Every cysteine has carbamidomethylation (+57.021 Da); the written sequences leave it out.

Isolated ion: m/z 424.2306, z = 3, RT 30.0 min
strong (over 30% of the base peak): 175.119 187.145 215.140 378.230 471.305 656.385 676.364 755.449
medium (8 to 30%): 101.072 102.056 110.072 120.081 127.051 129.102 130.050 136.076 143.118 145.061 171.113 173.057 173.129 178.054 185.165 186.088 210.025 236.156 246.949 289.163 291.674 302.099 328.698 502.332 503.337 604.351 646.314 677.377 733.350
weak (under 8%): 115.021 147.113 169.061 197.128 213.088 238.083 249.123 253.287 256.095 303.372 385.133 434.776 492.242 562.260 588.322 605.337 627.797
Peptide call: DGETLVGQPAKR
Certainty: 0.99
Close rivals: none found
Modifications: none
Matched intensity: 59%
Bonds covered: 7 of 11
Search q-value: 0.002
Cleavage: one end was not made by the enzyme
Order not fixed by the main ion series: D1-G2, G7-Q8, P9-K11
Fragment annotation: 175.12 y1+; 471.31 y4+; 236.16 y4++; 656.39 y6+; 328.70 y6++; 755.45 y7+; 378.23 y7++; 434.78 y8++; 173.06 b2+; 302.10 b3+; 291.67 y5-NH3++; 385.13 b4-H2O+; 145.06 a2+; 186.09 GQ internal; 187.15 TL-CO internal; 197.13 TL-H2O internal; 215.14 TL internal; 101.07 imm. Q; 102.06 imm. E

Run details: Enzymatic digestion was performed using trypsin. The mass spectrometer used was Q Exactive, with HCD as the fragmentation method.